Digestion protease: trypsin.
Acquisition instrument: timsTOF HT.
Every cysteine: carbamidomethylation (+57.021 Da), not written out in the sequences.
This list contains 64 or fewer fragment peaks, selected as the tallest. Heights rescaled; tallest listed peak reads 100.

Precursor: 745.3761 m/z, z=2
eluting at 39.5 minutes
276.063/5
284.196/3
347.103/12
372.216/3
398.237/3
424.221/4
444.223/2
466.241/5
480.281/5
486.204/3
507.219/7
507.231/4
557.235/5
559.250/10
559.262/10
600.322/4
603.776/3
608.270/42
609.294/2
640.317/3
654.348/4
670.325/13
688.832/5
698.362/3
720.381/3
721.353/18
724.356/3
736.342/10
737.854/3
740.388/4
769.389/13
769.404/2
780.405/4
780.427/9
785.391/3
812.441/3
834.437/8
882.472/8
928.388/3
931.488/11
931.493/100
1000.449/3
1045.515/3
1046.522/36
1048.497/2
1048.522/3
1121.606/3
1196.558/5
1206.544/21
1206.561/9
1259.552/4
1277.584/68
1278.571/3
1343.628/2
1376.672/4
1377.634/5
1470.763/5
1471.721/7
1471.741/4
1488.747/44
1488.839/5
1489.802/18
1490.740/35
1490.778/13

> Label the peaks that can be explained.
mz,ion
507.22,y_4+
608.27,y_5+
721.35,y_6+
834.44,y_7+
931.49,y_8+
1046.52,y_9+
1206.54,y_10+
603.78,y_10++
1277.58,y_11+
688.83,y_12++
284.20,b_3+
444.22,b_4+
559.25,b_5+
769.39,b_7+
882.47,b_8+
1343.63,b_12+
276.06,int CD
347.10,int ACD
486.20,int CDPL
654.35,int PLITND

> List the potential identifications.
* LVACDPLITNDMK [99%]

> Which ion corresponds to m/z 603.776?
m/z 603.776, ion y_10++, the last 10 residues (CDPLITNDMK), charge 2+.